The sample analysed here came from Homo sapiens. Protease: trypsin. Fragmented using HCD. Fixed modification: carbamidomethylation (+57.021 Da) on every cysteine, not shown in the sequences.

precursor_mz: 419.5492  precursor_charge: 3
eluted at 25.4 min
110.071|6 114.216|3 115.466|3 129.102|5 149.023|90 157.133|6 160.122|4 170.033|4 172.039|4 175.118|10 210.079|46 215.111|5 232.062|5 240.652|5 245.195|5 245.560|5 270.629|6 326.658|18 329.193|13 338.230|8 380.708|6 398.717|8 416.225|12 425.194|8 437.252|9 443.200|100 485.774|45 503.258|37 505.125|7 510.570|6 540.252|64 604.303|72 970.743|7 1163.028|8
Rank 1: RGNDPLTSSPGR - confident
Mass error: -0.9 ppm
Explained intensity: 52%
Backbone bonds with an ion: 7 of 11
Protein: DNA replication licensing factor MCM2 (MCM2, P49736)
Protein positions: 19-30
Precursor neutral mass: 1255.626 Da
Fragment matches:
175.12  y1
329.19  y3
416.23  y4
503.26  y5
604.30  y6
443.20  b4
540.25  b5
270.63  b5(2+)
215.11  y2-NH3
398.72  y8-H2O(2+)
425.19  b4-H2O